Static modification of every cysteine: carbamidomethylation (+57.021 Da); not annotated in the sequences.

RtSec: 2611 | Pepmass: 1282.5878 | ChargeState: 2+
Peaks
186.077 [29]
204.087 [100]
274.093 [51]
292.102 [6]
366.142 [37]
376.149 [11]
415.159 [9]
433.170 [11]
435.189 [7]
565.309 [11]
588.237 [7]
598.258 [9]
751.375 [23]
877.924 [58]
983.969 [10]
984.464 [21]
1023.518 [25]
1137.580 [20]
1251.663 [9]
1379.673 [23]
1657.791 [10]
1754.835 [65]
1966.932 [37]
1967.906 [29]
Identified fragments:
- y5, 565.309
- y7 +GE, 751.375
- y10 +SGK, 1023.518
- y11 +N, 1137.580
- y13 +EL, 1379.673
- y15 +YD, 1657.791
- y16 +P, 1754.835
- y16²⁺, 877.924
- y18 +PD, 1966.932
- y18²⁺, 983.969
- b5, 598.258
- b3-H2O, 376.149
- b4-H2O, 433.170
- y18²⁺ isotope, 984.464
Peptide call: EYTGFPDPYDELNSGKGEGVAYR
Confidence in the match: highly likely
Alternatives: nothing close
Mods: none; Theoretical neutral mass: 2563.1503 Da; Mass error: +4.2 ppm; Intensity explained: 54%; Bonds covered: 8 of 22; From protein: Myoferlin (Myof, Q69ZN7); Taxon: Mus musculus; Precursor neutral mass: 2563.161 Da

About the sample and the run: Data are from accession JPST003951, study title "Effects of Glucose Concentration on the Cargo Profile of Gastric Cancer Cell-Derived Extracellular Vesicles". The material is from Mus musculus. Sample details: strain: GAN-KP gastric cancer cells; material: extracellular vesicles from conditioned medium. Protein cleavage by trypsin. The data come from Q Exactive.